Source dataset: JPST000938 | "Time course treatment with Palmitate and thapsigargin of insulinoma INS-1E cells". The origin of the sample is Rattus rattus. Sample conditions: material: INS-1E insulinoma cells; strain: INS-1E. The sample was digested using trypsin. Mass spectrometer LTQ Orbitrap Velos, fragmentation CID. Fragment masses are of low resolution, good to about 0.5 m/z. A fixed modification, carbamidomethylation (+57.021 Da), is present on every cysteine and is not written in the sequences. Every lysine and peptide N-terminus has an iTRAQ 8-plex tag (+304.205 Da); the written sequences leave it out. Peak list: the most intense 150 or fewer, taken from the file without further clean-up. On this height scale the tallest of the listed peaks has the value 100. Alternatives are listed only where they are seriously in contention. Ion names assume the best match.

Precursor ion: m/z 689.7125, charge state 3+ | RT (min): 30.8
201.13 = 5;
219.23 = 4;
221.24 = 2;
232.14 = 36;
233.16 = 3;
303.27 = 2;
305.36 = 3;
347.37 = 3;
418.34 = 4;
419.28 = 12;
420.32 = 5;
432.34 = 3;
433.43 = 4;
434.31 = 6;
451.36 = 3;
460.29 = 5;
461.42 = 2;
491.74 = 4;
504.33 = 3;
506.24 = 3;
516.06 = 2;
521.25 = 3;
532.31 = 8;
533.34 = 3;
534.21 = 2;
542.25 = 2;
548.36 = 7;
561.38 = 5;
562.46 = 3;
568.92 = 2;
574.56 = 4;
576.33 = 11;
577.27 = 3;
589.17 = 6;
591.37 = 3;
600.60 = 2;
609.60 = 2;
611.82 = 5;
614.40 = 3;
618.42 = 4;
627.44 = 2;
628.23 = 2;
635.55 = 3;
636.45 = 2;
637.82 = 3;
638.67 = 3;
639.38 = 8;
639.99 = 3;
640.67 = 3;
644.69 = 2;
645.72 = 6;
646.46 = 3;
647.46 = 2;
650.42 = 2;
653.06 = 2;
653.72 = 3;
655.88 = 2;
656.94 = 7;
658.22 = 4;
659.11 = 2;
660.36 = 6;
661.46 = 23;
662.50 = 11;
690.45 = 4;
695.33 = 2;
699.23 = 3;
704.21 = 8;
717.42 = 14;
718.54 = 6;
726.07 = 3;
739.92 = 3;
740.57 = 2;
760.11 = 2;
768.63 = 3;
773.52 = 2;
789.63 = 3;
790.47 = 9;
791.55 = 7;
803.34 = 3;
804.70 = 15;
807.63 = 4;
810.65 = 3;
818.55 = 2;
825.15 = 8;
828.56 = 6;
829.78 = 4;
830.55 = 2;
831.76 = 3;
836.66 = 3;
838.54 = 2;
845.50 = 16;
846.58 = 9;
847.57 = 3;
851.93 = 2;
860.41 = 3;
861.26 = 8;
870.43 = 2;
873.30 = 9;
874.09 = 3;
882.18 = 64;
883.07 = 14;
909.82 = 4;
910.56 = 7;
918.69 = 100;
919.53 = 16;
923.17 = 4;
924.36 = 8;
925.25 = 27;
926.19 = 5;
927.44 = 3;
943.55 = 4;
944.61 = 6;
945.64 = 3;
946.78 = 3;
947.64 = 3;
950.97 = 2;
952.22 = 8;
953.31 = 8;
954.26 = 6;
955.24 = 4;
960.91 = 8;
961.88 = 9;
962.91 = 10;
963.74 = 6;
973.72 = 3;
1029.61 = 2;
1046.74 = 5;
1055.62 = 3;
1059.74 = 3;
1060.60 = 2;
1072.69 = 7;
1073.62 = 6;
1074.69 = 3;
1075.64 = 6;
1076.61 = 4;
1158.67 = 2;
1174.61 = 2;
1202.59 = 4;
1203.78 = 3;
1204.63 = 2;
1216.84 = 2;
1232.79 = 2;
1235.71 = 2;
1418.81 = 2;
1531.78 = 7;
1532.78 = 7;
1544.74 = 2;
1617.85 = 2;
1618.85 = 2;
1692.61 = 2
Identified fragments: 232.14 y2, 460.29 y4, 660.36 y6, 717.42 y7, 845.50 y8, 639.38 y9²⁺, 704.21 y10²⁺, 825.15 y12²⁺, 419.28 b1, 532.31 b2, 661.46 b3, 790.47 b4, 804.70 b9²⁺, 918.69 b11²⁺, 420.32 b1 isotope, 461.42 y4 isotope, 533.34 b2 isotope, 662.50 b3 isotope, 718.54 y7 isotope, 846.58 y8 isotope
Call: NLEEKQGAEIDGR
Probability: 99%
Formula: C73[13C]14H147N25[15N]2O30
Monoisotopic mass: 2066.1218 Da
Precursor mass error: -2.9 ppm
Bond coverage: 9 of 12
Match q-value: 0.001